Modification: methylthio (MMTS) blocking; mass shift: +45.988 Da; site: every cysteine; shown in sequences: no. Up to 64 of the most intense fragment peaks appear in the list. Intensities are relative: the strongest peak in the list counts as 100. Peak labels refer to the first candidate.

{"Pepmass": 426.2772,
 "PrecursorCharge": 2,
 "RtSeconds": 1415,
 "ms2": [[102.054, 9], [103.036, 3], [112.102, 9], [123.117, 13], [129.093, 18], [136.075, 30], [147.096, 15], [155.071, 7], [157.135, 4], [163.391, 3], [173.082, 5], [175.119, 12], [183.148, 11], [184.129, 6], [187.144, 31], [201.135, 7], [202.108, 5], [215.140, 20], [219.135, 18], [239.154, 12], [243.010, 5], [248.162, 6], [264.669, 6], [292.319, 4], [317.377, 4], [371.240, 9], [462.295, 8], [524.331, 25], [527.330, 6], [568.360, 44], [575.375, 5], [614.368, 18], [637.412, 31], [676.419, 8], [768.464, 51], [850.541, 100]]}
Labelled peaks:
- y(1) +R, 175.119
- y(4) +VIH, 524.331
- y(5) +I, 637.412
- b(2) +TL, 215.140
- a(2), 187.144
Leading candidate: TLIVIHR
ID confidence: 90%
Lower-ranked matches: none in contention
Mods: none | Mass error: +1.1 ppm | Backbone bonds with an ion: 3 of 6 | Order not fixed by the main ion series: T1-L2, V4-H6

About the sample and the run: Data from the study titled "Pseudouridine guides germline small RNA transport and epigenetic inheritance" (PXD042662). organism=Arabidopsis thaliana. The sample: extract: anti-GFP immunoprecipitation. The protease here was trypsin. Instrument of acquisition: Orbitrap Exploris 480.